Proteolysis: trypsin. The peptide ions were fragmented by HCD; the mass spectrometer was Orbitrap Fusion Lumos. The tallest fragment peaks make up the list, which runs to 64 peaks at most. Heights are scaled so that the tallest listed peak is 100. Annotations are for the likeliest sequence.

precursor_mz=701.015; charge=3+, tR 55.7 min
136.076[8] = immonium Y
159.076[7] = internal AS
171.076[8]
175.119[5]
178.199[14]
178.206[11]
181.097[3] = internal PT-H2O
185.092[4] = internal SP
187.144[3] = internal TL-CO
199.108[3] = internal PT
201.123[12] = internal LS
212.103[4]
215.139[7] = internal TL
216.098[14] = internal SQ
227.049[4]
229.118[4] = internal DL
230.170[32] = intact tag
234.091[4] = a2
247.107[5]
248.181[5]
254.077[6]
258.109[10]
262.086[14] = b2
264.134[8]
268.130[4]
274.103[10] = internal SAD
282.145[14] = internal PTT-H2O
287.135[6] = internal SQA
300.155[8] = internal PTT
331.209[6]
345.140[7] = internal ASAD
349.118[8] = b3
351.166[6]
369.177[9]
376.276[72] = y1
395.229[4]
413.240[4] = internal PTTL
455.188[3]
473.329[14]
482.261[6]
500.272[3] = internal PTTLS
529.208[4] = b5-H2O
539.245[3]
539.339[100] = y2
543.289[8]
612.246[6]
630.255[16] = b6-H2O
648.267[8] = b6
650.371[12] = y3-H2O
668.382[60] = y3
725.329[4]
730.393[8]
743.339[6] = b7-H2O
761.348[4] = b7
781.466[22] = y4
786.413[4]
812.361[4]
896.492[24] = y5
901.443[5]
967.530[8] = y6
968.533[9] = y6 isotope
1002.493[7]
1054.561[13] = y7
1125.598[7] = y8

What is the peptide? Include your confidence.
TC(+57.02)SPTTLSQASADLEYK(+229.16)
Chance of being right: 99%

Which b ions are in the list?
b2, b3, b6 and b7.

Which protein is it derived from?
E3 ubiquitin/ISG15 ligase TRIM25 (Trim25, Q61510), residues 184 to 200.

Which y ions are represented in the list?
y1, y2, y3, y4, y5, y6, y7 and y8.